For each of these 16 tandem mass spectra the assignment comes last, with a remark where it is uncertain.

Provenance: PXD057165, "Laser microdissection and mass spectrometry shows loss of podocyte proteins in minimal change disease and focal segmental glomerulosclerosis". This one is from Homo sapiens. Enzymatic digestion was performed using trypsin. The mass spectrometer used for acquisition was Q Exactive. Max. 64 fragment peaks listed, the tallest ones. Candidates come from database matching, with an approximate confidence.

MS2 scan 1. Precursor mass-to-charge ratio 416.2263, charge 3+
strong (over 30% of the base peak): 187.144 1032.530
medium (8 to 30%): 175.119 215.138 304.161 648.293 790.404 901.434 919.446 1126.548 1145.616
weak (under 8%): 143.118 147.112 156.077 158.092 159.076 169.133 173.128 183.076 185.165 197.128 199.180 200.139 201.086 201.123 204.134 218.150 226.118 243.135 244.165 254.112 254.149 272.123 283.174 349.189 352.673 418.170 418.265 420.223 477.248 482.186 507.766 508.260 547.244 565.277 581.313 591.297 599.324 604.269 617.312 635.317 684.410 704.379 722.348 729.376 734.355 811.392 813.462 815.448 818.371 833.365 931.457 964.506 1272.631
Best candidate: TLIEK(+14.02)TNEER
Estimated probability: 0.90
Calculated mass: 1245.6565 Da
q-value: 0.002
Residues whose order the peaks leave open: N7-E8
Peak identities: 158.092 [y1-NH3], 175.119 [y1], 187.144 [a2], 197.128 [b2-H2O], 215.138 [b2], 243.135 [internal IE], 244.165 [internal K(+14.02)T], 304.161 [y2], 507.766 [y8-H2O^2], 508.260 [y8-NH3^2], 547.244 [y4], 648.293 [y5], 790.404 [y6], 901.434 [y7-H2O], 919.446 [y7], 1032.530 [y8], 1145.616 [y9]

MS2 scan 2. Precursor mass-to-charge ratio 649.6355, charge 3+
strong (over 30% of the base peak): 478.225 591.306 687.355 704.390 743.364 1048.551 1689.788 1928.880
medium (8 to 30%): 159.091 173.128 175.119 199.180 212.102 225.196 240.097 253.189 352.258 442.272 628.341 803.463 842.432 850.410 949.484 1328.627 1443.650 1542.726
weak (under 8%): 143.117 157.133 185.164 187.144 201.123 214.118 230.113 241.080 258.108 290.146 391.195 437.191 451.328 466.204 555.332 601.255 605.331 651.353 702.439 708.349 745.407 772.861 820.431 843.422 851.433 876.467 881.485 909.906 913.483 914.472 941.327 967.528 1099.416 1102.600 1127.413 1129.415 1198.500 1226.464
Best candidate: QEFVDMEGWVLLSTDR + a sodium ion in place of a proton (+21.982 Da) (site open)
Estimated probability: 0.90
Peak identities: 159.091 [immonium W], 173.128 [internal LS-CO], 175.119 [y1], 201.123 [internal LS], 230.113 [a2], 240.097 [b2-H2O], 241.080 [b2-NH3], 258.108 [b2], 290.146 [y2], 391.195 [y3], 478.225 [y4], 591.306 [y5], 601.255 [b5-H2O], 687.355 [y6-NH3], 704.390 [y6], 803.463 [y7], 909.906 [y15^2], 941.327 [b8-NH3], 1127.413 [b9-NH3], 1226.464 [b10-NH3], 1328.627 [y11], 1443.650 [y12], 1542.726 [y13], 1689.788 [y14]

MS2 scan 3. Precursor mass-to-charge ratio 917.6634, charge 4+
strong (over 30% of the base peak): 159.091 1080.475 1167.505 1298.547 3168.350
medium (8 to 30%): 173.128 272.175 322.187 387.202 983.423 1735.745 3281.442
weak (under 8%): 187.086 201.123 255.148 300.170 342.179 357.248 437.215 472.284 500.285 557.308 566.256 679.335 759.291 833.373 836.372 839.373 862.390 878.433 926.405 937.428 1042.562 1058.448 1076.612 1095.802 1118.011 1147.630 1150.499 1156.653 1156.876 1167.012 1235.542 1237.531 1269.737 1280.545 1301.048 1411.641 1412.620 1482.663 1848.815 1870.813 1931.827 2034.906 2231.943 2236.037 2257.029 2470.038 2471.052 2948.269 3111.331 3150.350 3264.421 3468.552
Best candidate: SLWIGYSFLMHTGAGDQGGGQALMSPGSC(+57.02)LEDFR plus a sodium ion in place of a proton (+21.982 Da), site not determined
Estimated probability: 0.90
Peak identities: 159.091 [immonium W], 173.128 [a2], 201.123 [b2], 272.175 [internal LW-CO], 300.170 [internal LW], 322.187 [y2], 387.202 [b3], 437.215 [y3], 500.285 [b4], 557.308 [b5], 566.256 [y4], 679.335 [y5], 839.373 [y6], 926.405 [y7], 983.423 [y8], 1080.475 [y9], 1167.505 [y10], 1280.545 [y11-H2O], 1298.547 [y11], 1301.048 [y25^2], 1411.641 [y12], 1482.663 [y13], 2231.943 [y22], 2257.029 [b22], 2470.038 [y24], 2471.052 [y24 M+1], 2948.269 [y28], 3111.331 [y29], 3150.350 [y30-H2O], 3168.350 [y30], 3264.421 [y31-NH3], 3281.442 [y31]

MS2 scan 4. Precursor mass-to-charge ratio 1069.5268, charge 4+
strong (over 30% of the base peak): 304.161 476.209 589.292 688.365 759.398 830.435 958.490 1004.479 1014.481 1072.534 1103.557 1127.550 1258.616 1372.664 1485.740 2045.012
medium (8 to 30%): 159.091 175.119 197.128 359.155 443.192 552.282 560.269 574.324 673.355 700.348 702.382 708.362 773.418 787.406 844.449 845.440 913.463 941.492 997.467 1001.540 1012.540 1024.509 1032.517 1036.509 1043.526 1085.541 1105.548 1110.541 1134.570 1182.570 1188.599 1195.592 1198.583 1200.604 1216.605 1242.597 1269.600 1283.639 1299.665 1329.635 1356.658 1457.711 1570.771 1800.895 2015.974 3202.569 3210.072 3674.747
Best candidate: FLEALQAAC(+57.02)VPVMLSN(+0.98)GWELPFSEVINWNQAAVIGDER
Estimated probability: 0.90
Calculated mass: 4274.0817 Da
Residues whose order the peaks leave open: F1-L5, M13-L20, P21-F22, S23-V25, G35-D36
Peak identities: 159.091 [immonium W], 175.119 [y1], 197.128 [internal VP], 304.161 [y2], 476.209 [y4], 560.269 [internal PFSEV], 574.324 [b5], 589.292 [y5], 673.355 [internal PFSEVI], 688.365 [y6], 702.382 [b6], 759.398 [y7], 773.418 [b7], 830.435 [y8], 844.449 [b8], 958.490 [y9], 1004.479 [b9], 1014.481 [y18-NH3^2], 1072.534 [y10], 1085.541 [b10-H2O], 1103.557 [b10], 1200.604 [b11], 1258.616 [y11], 1299.665 [b12], 1372.664 [y12], 1485.740 [y13], 1800.895 [y16], 2045.012 [y18]

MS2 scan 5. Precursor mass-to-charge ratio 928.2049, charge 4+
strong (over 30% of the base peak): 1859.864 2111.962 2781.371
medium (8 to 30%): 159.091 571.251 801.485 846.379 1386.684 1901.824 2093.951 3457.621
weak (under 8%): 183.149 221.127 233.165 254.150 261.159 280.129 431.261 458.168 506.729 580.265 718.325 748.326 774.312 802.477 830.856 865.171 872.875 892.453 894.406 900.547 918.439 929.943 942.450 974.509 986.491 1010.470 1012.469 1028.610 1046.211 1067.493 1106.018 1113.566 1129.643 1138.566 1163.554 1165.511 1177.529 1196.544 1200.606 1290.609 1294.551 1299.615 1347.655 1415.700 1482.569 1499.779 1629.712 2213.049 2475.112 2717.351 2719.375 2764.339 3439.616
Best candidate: KVVSLN(+0.98)GELGDSWIVPLDNLTKDDLDEEEDTHL
Estimated probability: 0.45
Alternatives: something else (0.55)
Peak identities: 159.091 [immonium W], 1106.018 [y19^2], 1113.566 [b11], 1200.606 [b12], 1290.609 [y22-NH3^2], 1386.684 [b13], 1499.779 [b14], 1901.824 [y16], 2093.951 [y18-H2O], 2111.962 [y18]

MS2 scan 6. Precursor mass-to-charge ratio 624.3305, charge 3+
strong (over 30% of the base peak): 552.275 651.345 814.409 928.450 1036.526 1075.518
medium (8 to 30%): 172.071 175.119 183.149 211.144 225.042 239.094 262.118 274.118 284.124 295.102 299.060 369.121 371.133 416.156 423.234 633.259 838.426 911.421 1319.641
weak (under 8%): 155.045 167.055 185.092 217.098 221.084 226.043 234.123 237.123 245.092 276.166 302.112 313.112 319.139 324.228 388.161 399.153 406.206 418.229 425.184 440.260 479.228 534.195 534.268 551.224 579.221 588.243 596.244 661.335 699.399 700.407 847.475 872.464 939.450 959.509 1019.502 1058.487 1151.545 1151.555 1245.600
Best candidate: PIILDPADPTGNLGHNAR
Estimated probability: 0.85
Alternatives: something else (0.15)
Calculated mass: 1869.9697 Da
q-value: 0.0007
Residues whose order the peaks leave open: P1-I2, L4-D5, P6-A7, P9-T10, G11-A17
Peak identities: 175.119 [y1], 183.149 [a2], 211.144 [b2], 324.228 [b3], 838.426 [y8], 1019.502 [y10-NH3], 1036.526 [y10], 1151.555 [y11], 1319.641 [y13]

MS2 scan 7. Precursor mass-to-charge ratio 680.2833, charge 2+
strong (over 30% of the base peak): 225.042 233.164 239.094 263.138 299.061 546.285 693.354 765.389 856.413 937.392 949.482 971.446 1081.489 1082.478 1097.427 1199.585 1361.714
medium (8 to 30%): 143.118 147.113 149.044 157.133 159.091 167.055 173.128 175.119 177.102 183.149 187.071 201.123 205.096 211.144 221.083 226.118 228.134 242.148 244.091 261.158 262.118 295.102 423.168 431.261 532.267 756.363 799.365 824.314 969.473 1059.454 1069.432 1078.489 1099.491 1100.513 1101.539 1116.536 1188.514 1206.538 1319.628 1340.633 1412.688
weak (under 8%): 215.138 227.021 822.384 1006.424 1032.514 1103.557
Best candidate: GWGPHC(+57.02)EIC(+57.02)PF
Estimated probability: 0.65
Alternatives: something else (0.35)
Peak identities: 159.091 [immonium W], 263.138 [y2], 423.168 [y3], 824.314 [b7], 937.392 [b8], 1069.432 [a9], 1097.427 [b9]

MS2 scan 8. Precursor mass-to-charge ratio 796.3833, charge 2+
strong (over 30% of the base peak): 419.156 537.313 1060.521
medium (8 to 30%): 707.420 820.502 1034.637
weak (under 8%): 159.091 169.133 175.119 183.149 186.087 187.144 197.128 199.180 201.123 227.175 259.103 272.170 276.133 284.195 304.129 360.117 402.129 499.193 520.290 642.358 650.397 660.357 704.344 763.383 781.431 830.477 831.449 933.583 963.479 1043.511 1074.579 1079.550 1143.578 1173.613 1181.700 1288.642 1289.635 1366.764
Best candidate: (+26.02)-NYDIPAEMTGLWR
Estimated probability: 0.85
Alternatives: something else (0.15)
Calculated mass: 1590.7501 Da
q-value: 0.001
Residues whose order the peaks leave open: N1-Y2, A6-E7, M8-W12
Peak identities: 159.091 [immonium W], 175.119 [y1], 276.133 [a2], 304.129 [b2], 402.129 [b3-NH3], 419.156 [b3], 763.383 [y6], 963.479 [y8], 1043.511 [y9-NH3], 1060.521 [y9], 1173.613 [y10], 1288.642 [y11], 1289.635 [y11 M+1]

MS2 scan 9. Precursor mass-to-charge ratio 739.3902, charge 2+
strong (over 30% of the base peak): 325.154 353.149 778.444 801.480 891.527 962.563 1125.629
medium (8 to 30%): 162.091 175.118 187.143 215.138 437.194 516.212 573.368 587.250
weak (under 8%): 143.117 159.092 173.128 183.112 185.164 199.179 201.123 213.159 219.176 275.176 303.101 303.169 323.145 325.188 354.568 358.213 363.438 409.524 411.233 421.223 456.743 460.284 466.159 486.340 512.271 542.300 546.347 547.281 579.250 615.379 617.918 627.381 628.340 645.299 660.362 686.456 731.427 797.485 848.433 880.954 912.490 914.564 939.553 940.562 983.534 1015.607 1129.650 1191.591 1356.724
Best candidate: (+26.02)-YYYALYELVVR
Estimated probability: 0.85
Alternatives: something else (0.15)
Calculated mass: 1476.7653 Da
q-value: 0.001
Residues whose order the peaks leave open: Y1-Y2, L8-V10
Peak identities: 162.091 [a1], 175.118 [y1], 185.164 [internal LV-CO], 213.159 [internal LV], 325.154 [a2], 353.149 [b2], 486.340 [y4], 516.212 [b3], 587.250 [b4], 615.379 [y5], 778.444 [y6], 891.527 [y7], 962.563 [y8], 1125.629 [y9]

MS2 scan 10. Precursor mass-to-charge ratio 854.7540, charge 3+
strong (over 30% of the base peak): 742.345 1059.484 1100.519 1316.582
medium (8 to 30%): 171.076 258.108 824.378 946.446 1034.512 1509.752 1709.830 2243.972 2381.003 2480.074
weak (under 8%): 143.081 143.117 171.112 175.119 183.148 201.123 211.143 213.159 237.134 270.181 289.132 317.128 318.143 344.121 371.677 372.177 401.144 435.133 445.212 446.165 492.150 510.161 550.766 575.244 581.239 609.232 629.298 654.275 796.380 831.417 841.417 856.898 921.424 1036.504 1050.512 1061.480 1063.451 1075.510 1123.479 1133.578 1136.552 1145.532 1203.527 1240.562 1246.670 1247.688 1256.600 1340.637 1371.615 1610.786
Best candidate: IVPLP(+15.99)GP(+15.99)P(+15.99)GAEGLP(+15.99)GSP(+15.99)GFP(+15.99)GPQGDR
Estimated probability: 0.20
Alternatives: IVP(+15.99)LP(+15.99)GPP(+15.99)GAEGLP(+15.99)GSP(+15.99)GFP(+15.99)GPQGDR (0.15); something else (0.65)
The site of the modification is ambiguous.
Peak identities under the best match: 175.119 [y1], 213.159 [b2], 258.108 [internal GAE], 318.143 [internal P(+15.99)GF], 371.677 [y7^2], 445.212 [y8^2], 575.244 [internal P(+15.99)GSP(+15.99)GF], 629.298 [y6], 742.345 [y7], 1059.484 [y10], 1061.480 [y22-H2O^2], 1133.578 [b12], 1203.527 [y12], 1246.670 [b13], 1316.582 [y13]

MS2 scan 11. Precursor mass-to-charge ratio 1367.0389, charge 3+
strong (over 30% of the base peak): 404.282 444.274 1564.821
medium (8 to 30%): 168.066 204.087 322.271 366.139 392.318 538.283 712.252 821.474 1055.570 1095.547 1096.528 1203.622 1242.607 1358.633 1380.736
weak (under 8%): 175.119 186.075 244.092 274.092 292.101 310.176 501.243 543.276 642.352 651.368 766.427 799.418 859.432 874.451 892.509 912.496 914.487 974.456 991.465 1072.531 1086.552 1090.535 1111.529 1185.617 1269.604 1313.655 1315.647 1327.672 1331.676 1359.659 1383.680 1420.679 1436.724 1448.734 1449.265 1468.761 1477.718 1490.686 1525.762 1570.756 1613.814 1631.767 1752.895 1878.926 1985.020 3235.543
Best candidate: VLNESVSFDVLPAFNALGQLSSGSTPSPEVYAGLIDLYK via the M+1 peak
Estimated probability: 0.85
Alternatives: VLNESVSFDVLPAFN(+0.98)ALGQLSSGSTPSPEVYAGLIDLYK (0.05)
The extra dalton could be deamidation or an isotope peak.
Calculated mass: 4097.0885 Da
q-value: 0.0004
Residues whose order the peaks leave open: V1-S5, V6-D9, P12-G23, S24-T25, P26-S27, P28-V30, G33-L34, D36-L37, Y38-K39
Peak identities under the best match: 310.176 [y2], 501.243 [internal PAFNA], 538.283 [y4], 543.276 [b5], 651.368 [y5], 821.474 [y7], 892.509 [y8], 991.465 [b9], 1055.570 [y9], 1072.531 [b10-H2O], 1090.535 [b10], 1185.617 [b11-H2O], 1203.622 [b11], 1380.736 [y12], 1564.821 [y14], 1752.895 [y16], 1878.926 [y18-H2O]

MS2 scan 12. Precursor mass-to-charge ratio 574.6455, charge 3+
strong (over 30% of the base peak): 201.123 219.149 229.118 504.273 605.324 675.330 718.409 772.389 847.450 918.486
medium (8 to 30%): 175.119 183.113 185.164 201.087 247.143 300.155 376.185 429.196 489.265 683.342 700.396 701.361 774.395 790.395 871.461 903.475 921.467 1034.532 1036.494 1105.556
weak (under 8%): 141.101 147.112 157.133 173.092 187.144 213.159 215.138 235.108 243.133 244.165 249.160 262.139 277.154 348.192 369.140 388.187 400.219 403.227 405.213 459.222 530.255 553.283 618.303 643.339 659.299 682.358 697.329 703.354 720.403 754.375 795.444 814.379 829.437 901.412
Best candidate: VIQYLAYVASSHK(+27.99)SK
Estimated probability: 0.70
Alternatives: VIQYLAYVASSHKS(+27.99)K (0.15); something else (0.15)
The site of the modification is ambiguous.
Peak identities under the best match: 147.112 [y1], 185.164 [a2], 213.159 [b2], 504.273 [b4], 553.283 [y10^2], 682.358 [y12-H2O^2], 683.342 [y6-H2O], 701.361 [y6], 754.375 [y7-H2O], 772.389 [y7], 871.461 [y8], 1034.532 [y9], 1105.556 [y10]

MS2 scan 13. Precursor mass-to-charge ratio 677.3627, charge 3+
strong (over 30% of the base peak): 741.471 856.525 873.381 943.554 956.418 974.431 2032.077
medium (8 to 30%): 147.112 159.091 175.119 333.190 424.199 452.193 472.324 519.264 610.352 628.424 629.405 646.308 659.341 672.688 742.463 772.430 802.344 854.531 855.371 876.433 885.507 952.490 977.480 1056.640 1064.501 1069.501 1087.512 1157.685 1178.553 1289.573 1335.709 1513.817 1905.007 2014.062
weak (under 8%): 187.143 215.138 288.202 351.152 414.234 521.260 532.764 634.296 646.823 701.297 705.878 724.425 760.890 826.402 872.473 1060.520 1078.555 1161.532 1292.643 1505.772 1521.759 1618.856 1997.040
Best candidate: HRDYETATLSDIK(+27.99)ALIR
Estimated probability: 0.90
Calculated mass: 2029.0593 Da
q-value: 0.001
Residues whose order the peaks leave open: H1-E5, I12-K13, A14-L15
Peak identities: 175.119 [y1], 187.143 [internal TL-CO], 215.138 [internal TL], 288.202 [y2], 351.152 [b5^2], 472.324 [y4], 701.297 [b5], 802.344 [b6], 855.371 [b7-H2O], 856.525 [y7], 873.381 [b7], 943.554 [y8], 956.418 [b8-H2O], 974.431 [b8], 1056.640 [y9], 1069.501 [b9-H2O], 1087.512 [b9], 1157.685 [y10], 1289.573 [b11]

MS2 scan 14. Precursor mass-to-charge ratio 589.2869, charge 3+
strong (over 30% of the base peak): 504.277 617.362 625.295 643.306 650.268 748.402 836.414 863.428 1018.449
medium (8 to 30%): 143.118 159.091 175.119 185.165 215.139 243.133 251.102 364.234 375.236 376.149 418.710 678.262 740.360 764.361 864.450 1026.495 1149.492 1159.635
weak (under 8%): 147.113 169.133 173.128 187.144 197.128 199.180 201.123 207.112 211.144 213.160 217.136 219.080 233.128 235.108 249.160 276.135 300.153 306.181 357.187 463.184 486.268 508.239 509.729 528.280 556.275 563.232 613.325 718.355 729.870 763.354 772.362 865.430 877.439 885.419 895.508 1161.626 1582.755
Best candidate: YK(+14.02)SYSPYDMLESIR
Estimated probability: 0.85
Alternatives: something else (0.15)
Calculated mass: 1764.8393 Da
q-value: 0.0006
Residues whose order the peaks leave open: Y1-K2, S3-Y4, S12-I13
Peak identities: 173.128 [internal SI-CO], 175.119 [y1], 201.123 [internal SI], 215.139 [internal LE-CO], 243.133 [internal LE], 251.102 [internal SY], 306.181 [b2], 375.236 [y3], 376.149 [internal PYD], 463.184 [internal SPYD], 486.268 [y4-H2O], 504.277 [y4], 509.729 [b8^2], 528.280 [a4], 556.275 [b4], 617.362 [y5], 625.295 [b5-H2O], 643.306 [b5], 740.360 [b6], 748.402 [y6], 863.428 [y7], 885.419 [b7-H2O], 1018.449 [b8], 1026.495 [y8], 1149.492 [b9]

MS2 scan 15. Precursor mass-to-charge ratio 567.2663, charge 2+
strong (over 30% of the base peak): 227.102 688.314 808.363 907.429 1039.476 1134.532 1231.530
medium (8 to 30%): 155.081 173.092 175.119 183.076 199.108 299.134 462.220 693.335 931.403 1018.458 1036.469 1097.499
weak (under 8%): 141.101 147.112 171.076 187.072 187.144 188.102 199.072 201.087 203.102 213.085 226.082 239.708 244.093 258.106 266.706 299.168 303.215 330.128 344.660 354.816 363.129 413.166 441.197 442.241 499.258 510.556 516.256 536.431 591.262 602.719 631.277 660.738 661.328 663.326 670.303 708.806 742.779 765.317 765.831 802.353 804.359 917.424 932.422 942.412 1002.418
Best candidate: PEVDC(+57.02)TEKR
Estimated probability: 0.99
Calculated mass: 1132.5183 Da
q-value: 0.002
Residues whose order the peaks leave open: C5-E7
Peak identities: 175.119 [y1], 199.108 [a2], 227.102 [b2], 303.215 [y2], 441.197 [b4], 693.335 [y5], 808.363 [y6], 907.429 [y7], 1018.458 [y8-H2O], 1036.469 [y8]

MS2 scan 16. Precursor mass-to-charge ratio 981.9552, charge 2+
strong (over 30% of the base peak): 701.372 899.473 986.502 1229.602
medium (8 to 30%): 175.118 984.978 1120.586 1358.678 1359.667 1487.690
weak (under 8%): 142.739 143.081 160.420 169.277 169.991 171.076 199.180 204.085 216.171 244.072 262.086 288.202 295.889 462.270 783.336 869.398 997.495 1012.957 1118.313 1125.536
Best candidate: ITC(+57.02)TEEGWSPTPK(+27.99)C(+57.02)LR
Estimated probability: 0.90
Calculated mass: 1961.8975 Da
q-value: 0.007
Residues whose order the peaks leave open: I1-T4, G7-W8, P10-T11, P12-C14
Peak identities: 175.118 [y1], 244.072 [internal TC(+57.02)-H2O], 262.086 [internal TC(+57.02)], 288.202 [y2], 701.372 [y5], 899.473 [y7], 986.502 [y8], 1229.602 [y10], 1487.690 [y12]